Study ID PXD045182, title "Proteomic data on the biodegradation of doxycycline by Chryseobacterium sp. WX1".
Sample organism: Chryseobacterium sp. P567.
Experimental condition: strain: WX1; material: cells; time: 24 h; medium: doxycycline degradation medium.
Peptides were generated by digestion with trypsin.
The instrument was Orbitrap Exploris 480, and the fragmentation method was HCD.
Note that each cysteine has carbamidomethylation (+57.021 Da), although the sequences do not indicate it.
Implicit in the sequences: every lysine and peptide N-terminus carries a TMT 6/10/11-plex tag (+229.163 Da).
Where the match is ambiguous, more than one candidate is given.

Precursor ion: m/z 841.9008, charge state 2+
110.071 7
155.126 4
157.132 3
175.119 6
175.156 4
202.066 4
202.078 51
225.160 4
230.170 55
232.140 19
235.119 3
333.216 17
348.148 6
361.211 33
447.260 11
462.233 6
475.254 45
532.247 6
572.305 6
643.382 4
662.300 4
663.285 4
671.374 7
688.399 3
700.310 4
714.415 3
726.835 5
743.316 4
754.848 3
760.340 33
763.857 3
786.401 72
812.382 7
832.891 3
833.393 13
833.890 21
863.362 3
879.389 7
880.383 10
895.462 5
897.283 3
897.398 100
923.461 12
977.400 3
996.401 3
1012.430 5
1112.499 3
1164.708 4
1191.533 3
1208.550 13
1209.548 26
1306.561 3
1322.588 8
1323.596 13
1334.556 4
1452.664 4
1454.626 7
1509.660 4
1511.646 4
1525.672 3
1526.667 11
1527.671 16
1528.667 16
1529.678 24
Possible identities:
1) MNPVDHPMGGGEGR | secure, 99%
Chemical formula: C66[13C]4H112N21[15N]O22S2 | Monoisotopic mass: 1681.7867 Da | Explained intensity: 65% | Cleavages seen: 10 of 13 | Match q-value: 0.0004 | Measured neutral mass: 1681.787 Da
Matched peaks: immonium H at 110.071, y1 at 175.119, whole tag at 230.170, y2 at 232.140, internal HP at 235.119, a1 at 333.216, b1 at 361.211, a2 at 447.260, b2 at 475.254, y6 at 532.247, b3 at 572.305, a4 at 643.382, y7 at 663.285, b4 at 671.374, y8-NH3 at 743.316, b13²⁺ at 754.848, y8 at 760.340, b5 at 786.401, prec-H2O²⁺ at 832.891, prec-NH3²⁺ at 833.393, prec-NH3²⁺ iso1 at 833.890, y9-H2O at 879.389, a6 at 895.462, y9 at 897.398, b6 at 923.461, y10 at 1012.430, y12 at 1208.550, y13 at 1322.588